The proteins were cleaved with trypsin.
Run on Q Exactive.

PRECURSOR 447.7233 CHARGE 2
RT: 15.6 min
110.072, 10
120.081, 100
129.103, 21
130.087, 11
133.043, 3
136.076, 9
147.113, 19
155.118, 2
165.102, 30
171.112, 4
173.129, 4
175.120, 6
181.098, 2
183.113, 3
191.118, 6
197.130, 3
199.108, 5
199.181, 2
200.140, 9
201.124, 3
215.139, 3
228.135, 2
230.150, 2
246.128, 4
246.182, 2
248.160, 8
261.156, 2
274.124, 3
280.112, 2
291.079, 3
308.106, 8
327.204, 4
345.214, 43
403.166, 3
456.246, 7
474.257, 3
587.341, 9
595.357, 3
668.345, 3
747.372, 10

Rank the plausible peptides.
1. FC[Carbamidomethyl]LEPTK (confidence 99%)

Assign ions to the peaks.
imm. F 120.081; y1-H2O 129.103; y1-NH3 130.087; imm. C(cam) 133.043; y1 147.113; int. PT-CO 171.112; int. PT-H2O 181.098; int. PT 199.108; y2-H2O 230.150; int. C[Carbamidomethyl]L-CO 246.128; y2 248.160; int. C[Carbamidomethyl]L 274.124; a2 280.112; b2 308.106; y3-H2O 327.204; y3 345.214; int. C[Carbamidomethyl]LE 403.166; y4-H2O 456.246; y4 474.257; y5 587.341; y6 747.372

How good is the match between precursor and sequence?
The calculated m/z equals 447.7231; accordingly, the error equals +0.4 ppm.

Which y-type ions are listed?
y1, y2, y3, y4, y5 and y6.

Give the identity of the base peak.
m/z: 120.081 | Ion: imm. F | Description: the immonium ion of phenylalanine